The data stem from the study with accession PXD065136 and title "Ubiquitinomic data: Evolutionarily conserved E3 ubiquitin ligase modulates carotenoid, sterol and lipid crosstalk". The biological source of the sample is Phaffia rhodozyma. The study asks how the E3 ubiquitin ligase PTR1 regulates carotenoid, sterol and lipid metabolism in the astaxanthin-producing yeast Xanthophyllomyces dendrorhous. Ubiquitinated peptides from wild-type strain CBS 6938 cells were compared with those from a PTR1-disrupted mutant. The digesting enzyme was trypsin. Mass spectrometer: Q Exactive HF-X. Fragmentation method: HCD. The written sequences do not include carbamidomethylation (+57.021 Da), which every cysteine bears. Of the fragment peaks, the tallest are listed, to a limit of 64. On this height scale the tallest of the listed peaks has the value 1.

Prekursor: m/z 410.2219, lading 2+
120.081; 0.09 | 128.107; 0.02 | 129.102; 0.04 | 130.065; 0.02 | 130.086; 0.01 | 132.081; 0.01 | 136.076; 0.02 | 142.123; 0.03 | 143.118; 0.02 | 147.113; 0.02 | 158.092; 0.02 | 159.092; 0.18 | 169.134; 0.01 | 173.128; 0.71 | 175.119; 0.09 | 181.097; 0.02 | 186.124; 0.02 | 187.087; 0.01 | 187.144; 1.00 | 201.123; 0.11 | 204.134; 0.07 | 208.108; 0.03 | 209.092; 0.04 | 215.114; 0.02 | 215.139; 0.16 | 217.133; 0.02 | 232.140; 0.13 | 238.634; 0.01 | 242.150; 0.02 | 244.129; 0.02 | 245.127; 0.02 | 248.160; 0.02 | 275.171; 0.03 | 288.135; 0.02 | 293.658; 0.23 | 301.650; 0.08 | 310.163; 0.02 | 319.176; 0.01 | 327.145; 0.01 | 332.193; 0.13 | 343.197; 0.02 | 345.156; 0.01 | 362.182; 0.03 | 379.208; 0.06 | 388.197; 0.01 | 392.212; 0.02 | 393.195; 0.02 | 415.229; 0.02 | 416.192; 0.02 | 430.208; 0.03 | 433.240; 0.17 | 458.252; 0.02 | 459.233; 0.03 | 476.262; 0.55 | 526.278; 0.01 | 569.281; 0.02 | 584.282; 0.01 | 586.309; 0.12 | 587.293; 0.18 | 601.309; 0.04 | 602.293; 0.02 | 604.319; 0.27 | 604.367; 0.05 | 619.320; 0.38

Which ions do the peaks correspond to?
y1 at 147.11, y2 at 204.13, y3 at 275.17, y4 at 332.19, y5 at 433.24, y6 at 619.32, y6++ at 310.16, b2 at 201.12, y1-H2O at 129.10, y1-NH3 at 130.09, y2-H2O at 186.12, y5-H2O at 415.23, y6-H2O at 601.31, y6-NH3 at 602.29, y6-NH3++ at 301.65, a2 at 173.13, WTG-H2O internal at 327.15, WTG internal at 345.16, WTGA internal at 416.19, immonium W at 159.09

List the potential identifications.
- SLWTGAGK (99%)

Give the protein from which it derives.
SNARE protein TLG1/Syntaxin 6 (A0A0F7SXU4), residues 305 to 312.

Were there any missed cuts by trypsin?
The peptide contains none.

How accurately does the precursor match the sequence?
The mass error is +0.7 ppm, as the calculated m/z is 410.2216.

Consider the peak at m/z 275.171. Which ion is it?
For m/z 275.171, the assignment is y3: the last 3 residues (AGK), charge 1+.